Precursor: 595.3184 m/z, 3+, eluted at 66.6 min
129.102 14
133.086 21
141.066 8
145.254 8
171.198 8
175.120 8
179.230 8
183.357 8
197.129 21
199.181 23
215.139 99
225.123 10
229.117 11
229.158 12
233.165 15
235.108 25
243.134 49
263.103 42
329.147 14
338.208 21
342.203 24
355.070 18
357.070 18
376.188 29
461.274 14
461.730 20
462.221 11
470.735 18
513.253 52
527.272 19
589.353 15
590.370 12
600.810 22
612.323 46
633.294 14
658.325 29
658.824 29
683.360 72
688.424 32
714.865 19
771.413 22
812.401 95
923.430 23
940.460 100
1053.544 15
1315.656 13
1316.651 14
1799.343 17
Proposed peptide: ELLIDFIQEAVSHNR (0.99)
Mods: none; Molecular formula: C79H126N22O25; Theoretical neutral mass: 1782.9264 Da; Share of listed intensity explained: 75%; Bond coverage: 11 of 14; Protein: Glucose-1-phosphate adenylyltransferase, GlgD subunit (glgD, B0M9V9); Location: 203-217; Stretches of unproven order: E1-L2, S12-N14
What each peak is:
129.102 14 none
133.086 21 none
141.066 8 none
145.254 8 none
171.198 8 none
175.120 8 y1
179.230 8 none
183.357 8 none
197.129 21 none
199.181 23 none
215.139 99 a2
225.123 10 b2-H2O
229.117 11 int(ID)
229.158 12 none
233.165 15 none
235.108 25 int(DF-CO)
243.134 49 b2
263.103 42 int(DF)
329.147 14 int(QEA)
338.208 21 b3-H2O
342.203 24 int(LID)
355.070 18 none
357.070 18 none
376.188 29 int(IDF)
461.274 14 none
461.730 20 y8-H2O(2+)
462.221 11 y8-NH3(2+)
470.735 18 y8(2+)
513.253 52 y4
527.272 19 y9(2+)
589.353 15 none
590.370 12 none
600.810 22 y10(2+)
612.323 46 y5
633.294 14 none
658.325 29 y11(2+)
658.824 29 y11(2+) isotope
683.360 72 y6
688.424 32 none
714.865 19 y12(2+)
771.413 22 y13(2+)
812.401 95 y7
923.430 23 y8-NH3
940.460 100 y8
1053.544 15 y9
1315.656 13 none
1316.651 14 none
1799.343 17 none

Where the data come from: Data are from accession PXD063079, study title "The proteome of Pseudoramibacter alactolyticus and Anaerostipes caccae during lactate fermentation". The study's record names Anaerostipes caccae and Pseudoramibacter alactolyticus. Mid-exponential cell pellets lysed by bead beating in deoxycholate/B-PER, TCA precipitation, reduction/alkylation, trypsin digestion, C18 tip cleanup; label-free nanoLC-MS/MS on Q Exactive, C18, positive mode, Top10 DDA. Conditions of this sample: material: cells; time: mid-exponential phase. Protease used: trypsin. Measured on Q Exactive (HCD).